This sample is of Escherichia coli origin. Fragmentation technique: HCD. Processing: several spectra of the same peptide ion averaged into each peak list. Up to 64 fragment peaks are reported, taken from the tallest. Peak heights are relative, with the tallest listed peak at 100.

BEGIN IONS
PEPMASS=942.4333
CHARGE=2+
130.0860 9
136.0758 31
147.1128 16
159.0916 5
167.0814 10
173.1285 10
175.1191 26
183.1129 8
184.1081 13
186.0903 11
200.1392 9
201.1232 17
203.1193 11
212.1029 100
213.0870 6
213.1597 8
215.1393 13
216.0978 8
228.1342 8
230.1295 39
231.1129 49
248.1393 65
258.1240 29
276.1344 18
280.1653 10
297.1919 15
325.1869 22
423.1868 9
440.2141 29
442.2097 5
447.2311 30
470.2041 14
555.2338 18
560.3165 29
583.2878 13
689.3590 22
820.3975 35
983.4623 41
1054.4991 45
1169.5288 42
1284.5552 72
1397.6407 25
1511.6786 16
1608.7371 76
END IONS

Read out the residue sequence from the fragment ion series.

Precursor at m/z 942.4333 and 2+, hence neutral mass 1882.852 Da.

Series: y; read from: C-terminus; start: water plus a proton (19.018):
y1 175.1191: +156.1013 = R
y ion 447.2311: +272.1120 = a stretch of undetermined residues
y ion 560.3165: +113.0854 = L/I
y ion 689.3590: +129.0425 = E
y ion 820.3975: +131.0385 = M
y ion 983.4623: +163.0648 = Y
y ion 1054.4991: +71.0368 = A
y ion 1169.5288: +115.0297 = a mass that would fit D
y ion 1284.5552: +115.0264 = D
y ion 1397.6407: +113.0855 = L/I
y ion 1511.6786: +114.0379 = N
y ion 1608.7371: +97.0585 = P
Going from the last y ion to the whole peptide (MH+): 275.12 = perhaps F + Q, or K + M(+15.99) (order unknown)

Partial sequence: <gap 275.12>PNLD<gap 115.0297>AYMEL<gap 272.1120>R. Read L as L or I.

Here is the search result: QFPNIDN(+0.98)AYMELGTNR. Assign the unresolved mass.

275.12: QF, 275.127 by calculation
115.0297: N(+0.98), 115.027 by calculation
272.1120: GTN, 272.112 by calculation
The peptide's calculated mass is 1882.852 Da.

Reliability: 99%
Explained peaks:
212.1029 → int PN
1608.7371 → y_14
1284.5552 → y_11
248.1393 → a_2
1054.4991 → y_9
1169.5288 → y_10
983.4623 → y_8
820.3975 → y_7
136.0758 → imm. Y
447.2311 → y_4
440.2141 → int PNID
258.1240 → b_2-H2O
560.3165 → y_5
175.1191 → y_1
1397.6407 → y_12
325.1869 → int PNI
689.3590 → y_6
276.1344 → b_2
555.2338 → int PNIDN(+0.98)
1511.6786 → y_13
470.2041 → b_4-NH3
184.1081 → int PN-CO
583.2878 → b_5-NH3
200.1392 → int NI-CO
228.1342 → int NI
216.0978 → int TN